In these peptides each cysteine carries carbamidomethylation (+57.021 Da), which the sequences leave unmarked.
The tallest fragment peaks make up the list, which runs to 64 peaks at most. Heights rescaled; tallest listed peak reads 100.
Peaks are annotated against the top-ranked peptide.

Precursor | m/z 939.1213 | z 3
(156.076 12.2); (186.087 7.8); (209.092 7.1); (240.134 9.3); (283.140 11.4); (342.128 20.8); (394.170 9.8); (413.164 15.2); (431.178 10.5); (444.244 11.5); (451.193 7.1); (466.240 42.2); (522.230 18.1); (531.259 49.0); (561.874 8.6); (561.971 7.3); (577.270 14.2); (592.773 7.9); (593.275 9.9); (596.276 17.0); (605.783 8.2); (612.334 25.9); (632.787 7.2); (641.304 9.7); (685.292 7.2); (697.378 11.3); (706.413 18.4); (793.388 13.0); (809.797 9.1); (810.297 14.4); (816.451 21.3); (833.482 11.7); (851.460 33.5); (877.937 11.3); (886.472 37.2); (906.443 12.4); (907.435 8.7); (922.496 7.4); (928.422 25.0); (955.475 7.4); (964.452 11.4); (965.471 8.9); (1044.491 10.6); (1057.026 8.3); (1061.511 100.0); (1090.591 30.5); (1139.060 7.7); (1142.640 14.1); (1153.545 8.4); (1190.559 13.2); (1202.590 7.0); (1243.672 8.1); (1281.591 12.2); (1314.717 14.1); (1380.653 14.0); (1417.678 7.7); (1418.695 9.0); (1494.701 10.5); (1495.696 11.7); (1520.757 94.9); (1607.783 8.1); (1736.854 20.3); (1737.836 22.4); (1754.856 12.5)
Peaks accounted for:
* 1061.511 = y10
* 531.259 = y10 2+
* 466.240 = y4
* 928.422 = b8-H2O
* 1737.836 = b17-NH3
* 1736.854 = b17-H2O
* 522.230 = b5-H2O
* 596.276 = PGNAQQ internal
* 577.270 = y5-NH3
* 1380.653 = b13-H2O
* 1190.559 = y11
* 793.388 = y7
* 1754.856 = b17
* 1281.591 = b12-H2O
* 156.076 = y1
* 1495.696 = b15-NH3
* 964.452 = y9
* 283.140 = PGQ internal
* 877.937 = b17 2+
* 1044.491 = y10-NH3
* 1494.701 = b15-H2O
* 394.170 = b4-H2O
* 641.304 = b12-H2O 2+
* 907.435 = y8
* 1153.545 = b10-H2O
* 1057.026 = y21 2+
* 605.783 = b11-H2O 2+
* 1607.783 = b16-H2O
* 186.087 = GQ internal
* 1417.678 = y14
* 685.292 = b6-H2O
* 209.092 = b2-H2O
* 1202.590 = y23 2+
Sequence: EPGQQYSRPQGAVGGLEPGNAQQPNVH
Assignment confidence: 90%
Other candidates: n/a
PTMs: none | Formula: C119H183N39O41 | Calculated monoisotopic mass: 2814.3434 Da | Intensity explained: 52% | Observed mass: 2814.342 Da

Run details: Source species: Homo sapiens. The sample: strain: NB4; material: cells; medium: RPMI-1640; method: label-free nanoLC-MS/MS, Q Exactive, Top10 HCD. The experiment used HCD for fragmentation.